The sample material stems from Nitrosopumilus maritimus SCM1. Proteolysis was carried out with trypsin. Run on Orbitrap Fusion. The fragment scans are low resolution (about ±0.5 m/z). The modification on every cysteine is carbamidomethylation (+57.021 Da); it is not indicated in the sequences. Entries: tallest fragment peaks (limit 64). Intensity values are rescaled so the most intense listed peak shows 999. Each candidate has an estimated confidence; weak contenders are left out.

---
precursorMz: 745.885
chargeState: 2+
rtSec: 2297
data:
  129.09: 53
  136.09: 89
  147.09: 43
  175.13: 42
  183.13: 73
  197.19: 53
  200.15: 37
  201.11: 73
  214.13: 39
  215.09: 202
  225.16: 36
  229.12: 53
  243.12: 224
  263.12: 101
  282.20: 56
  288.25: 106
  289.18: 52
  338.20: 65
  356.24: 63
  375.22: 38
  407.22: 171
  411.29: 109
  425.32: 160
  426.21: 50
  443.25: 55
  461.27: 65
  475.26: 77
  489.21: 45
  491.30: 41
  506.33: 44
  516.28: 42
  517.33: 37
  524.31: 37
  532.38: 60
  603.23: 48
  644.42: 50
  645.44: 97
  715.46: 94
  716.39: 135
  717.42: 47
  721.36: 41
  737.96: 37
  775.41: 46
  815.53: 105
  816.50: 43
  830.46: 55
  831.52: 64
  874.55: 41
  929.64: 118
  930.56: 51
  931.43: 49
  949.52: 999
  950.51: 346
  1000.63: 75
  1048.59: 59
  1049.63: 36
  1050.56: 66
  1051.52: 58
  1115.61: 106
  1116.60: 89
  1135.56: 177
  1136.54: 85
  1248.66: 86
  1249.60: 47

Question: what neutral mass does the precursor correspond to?
Take the m/z, subtract 1.00728, multiply what remains by 2, and you get 1489.755 Da.

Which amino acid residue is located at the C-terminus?
K, that is, lysine.

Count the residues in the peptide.
It has 13 residues.

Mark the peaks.
147.09	y1 +K
461.27	y4 +NLS
721.36	y6 +ME
949.52	y8 +PM
475.26	y8 2+
1048.59	y9 +V
1135.56	y10 +S
1248.66	y11 +I
243.12	b2 +EI
356.24	b3 +I
129.09	y1-H2O
225.16	b2-H2O
338.20	b3-H2O
425.32	b4-H2O
524.31	b5-H2O
215.09	a2
426.21	b4-H2O M+1
950.51	y8 M+1
1049.63	y9 M+1
1136.54	y10 M+1
1249.60	y11 M+1

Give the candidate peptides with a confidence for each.
EIISVPMMENLSK - 99%

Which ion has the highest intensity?
The ion at m/z 949.52 is y8, corresponding to the last 8 residues (PMMENLSK), charge 1+.

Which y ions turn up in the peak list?
y1, y4, y6, y8, y9, y10 and y11.

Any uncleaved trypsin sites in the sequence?
Missed cleavages: none.